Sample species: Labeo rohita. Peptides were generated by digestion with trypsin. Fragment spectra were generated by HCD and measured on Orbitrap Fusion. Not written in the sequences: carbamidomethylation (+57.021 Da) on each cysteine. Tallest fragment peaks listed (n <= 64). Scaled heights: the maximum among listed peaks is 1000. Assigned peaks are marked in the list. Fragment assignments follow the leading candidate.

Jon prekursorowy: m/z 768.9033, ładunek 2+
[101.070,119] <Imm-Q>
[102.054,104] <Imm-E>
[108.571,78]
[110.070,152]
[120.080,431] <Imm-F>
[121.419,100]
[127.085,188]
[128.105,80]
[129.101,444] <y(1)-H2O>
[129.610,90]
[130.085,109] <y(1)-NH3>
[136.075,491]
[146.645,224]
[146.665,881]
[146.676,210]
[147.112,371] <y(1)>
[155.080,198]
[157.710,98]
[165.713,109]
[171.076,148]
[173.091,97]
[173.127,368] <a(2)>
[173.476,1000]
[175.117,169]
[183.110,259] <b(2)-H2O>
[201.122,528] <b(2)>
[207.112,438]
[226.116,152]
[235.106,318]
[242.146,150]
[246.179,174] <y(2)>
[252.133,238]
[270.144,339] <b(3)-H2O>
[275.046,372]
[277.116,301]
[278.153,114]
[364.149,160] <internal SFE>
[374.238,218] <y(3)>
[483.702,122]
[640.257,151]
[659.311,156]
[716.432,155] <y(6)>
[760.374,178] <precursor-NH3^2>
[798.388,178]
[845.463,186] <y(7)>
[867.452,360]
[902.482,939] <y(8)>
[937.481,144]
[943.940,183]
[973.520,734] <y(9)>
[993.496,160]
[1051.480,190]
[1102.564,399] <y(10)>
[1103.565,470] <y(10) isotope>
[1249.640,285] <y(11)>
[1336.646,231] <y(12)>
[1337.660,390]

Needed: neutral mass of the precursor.
1535.792 Da, calculated as (m/z − 1.00728) × 2.

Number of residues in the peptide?
A total of 14 residues.

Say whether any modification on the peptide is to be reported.
No modification to report.

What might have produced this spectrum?
VTSFEAGEQTLQVK
Est. probability: 0.90

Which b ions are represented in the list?
b2.